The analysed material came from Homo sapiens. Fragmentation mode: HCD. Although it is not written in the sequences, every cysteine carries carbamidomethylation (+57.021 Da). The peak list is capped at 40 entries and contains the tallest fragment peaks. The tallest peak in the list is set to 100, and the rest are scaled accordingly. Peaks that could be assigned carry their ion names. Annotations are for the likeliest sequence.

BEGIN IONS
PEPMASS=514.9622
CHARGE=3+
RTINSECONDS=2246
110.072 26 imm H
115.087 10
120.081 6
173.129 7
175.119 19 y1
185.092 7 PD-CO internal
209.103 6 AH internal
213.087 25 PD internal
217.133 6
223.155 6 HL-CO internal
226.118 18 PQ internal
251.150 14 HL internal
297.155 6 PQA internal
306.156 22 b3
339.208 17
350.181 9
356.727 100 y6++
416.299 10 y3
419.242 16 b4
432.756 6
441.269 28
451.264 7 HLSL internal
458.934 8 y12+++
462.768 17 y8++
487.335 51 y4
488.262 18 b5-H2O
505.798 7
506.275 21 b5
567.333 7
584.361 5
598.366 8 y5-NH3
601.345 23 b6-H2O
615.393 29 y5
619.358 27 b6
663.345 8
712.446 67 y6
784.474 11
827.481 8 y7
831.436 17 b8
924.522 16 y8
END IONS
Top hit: PAHLSLPDPQALKR
Assignment confidence: very high, 99%
Also possible: nothing close
Modifications: none
Formula: C69H115N21O19
Calculated monoisotopic mass: 1541.8678 Da
Mass error: -2.0 ppm
Intensity explained: 82%
Bonds covered: 11 of 13
Protein: Progranulin (GRN, P28799)
Position in protein: 349-362
Organism: Homo sapiens
Order not fixed by the main ion series: P1-A2, L12-K13